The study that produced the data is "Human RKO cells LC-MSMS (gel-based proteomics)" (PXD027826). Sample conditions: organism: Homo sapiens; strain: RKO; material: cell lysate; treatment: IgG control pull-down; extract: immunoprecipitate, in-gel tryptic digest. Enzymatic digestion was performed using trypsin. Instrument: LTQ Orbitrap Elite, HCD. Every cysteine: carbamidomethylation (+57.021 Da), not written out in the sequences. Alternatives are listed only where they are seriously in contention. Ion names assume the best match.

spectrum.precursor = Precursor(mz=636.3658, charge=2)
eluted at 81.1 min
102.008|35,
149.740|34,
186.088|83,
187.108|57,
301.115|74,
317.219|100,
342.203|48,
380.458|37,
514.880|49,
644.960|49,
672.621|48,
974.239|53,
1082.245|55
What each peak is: 317.219 is y3 +LGK; 186.088 is b2 +AN; 301.115 is b3 +D; 187.108 is y2-NH3; 342.203 is int DLL
Best match: ANDVDLLTILGK
Certainty: 90%
Close rivals: none
Theoretical neutral mass: 1270.7133 Da; Mass error: +3.0 ppm; Bonds covered: 3 of 11; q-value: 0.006; Observed mass: 1270.717 Da